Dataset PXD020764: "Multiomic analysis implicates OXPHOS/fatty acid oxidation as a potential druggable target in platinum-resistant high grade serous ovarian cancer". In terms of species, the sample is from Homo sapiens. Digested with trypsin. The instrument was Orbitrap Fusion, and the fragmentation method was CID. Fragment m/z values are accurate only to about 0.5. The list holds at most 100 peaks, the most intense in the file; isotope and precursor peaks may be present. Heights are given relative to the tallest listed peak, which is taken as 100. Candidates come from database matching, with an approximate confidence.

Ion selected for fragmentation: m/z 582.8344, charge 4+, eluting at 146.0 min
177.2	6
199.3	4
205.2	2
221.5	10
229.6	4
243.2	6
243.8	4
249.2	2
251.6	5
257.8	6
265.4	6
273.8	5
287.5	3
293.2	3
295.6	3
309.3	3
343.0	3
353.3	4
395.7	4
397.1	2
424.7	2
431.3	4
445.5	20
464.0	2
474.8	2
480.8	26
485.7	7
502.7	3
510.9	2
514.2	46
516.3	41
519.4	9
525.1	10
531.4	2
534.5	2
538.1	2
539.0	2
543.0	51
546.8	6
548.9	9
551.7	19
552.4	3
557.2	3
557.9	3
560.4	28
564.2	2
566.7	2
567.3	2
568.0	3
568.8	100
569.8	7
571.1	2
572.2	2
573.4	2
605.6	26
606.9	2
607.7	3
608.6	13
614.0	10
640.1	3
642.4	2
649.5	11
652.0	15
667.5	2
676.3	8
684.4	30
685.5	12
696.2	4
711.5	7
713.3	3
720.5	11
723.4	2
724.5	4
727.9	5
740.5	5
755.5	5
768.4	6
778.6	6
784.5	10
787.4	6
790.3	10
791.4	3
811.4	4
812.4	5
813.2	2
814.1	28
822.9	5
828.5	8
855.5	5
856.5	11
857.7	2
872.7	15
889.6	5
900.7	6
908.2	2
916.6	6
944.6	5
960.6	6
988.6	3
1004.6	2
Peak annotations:
m/z 445.5: b7(2+)
m/z 480.8: y14(3+) or b8(2+)
m/z 514.2: y4
m/z 516.3: b9(2+)
m/z 543.0: b10-18(2+)
m/z 551.7: b10(2+) or y17(3+)
m/z 608.6: b11(2+)
m/z 614.0: y11(2+)
m/z 649.5: y12(2+)
m/z 652.0: b12(2+)
m/z 676.3: b4 or y13-18(2+)
m/z 684.4: y6
m/z 685.5: y6+i
m/z 720.5: y14(2+)
m/z 755.5: y7
m/z 790.3: b6 or y16-17(2+)
m/z 814.1: b15-18(2+)
m/z 856.5: y8
m/z 857.7: y8+i
m/z 872.7: b16(2+)
m/z 889.6: b7
m/z 960.6: b8
Likeliest peptide: [TMT6plex]-DFLAGGVAAAISK[Acetyl]TAVAPIER (0.99)
Formula: C102[13C]4H175N26[15N]O31
Error: +1.4 ppm
Share of listed intensity explained: 46%
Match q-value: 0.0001
Source protein: ADP/ATP translocase 2 (SLC25A5, P05141)
Taxon: Homo sapiens
Neutral mass: 2327.308 Da
Order not shown by the fragments: D1-V7, P18-R21